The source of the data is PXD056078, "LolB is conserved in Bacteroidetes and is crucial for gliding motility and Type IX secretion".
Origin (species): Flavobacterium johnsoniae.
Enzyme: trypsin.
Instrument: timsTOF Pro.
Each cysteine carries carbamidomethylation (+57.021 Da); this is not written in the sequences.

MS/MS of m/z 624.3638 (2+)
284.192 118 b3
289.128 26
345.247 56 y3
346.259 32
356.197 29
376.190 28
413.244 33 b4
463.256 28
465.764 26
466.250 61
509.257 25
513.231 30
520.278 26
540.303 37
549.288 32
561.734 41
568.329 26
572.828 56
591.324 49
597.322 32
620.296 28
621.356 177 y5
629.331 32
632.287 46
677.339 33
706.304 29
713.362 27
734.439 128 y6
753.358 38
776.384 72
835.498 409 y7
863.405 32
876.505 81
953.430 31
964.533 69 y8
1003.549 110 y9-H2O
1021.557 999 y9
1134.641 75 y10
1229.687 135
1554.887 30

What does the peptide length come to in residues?
The peptide is 11 residues long.

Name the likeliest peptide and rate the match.
LLGETLFEVVK [99%]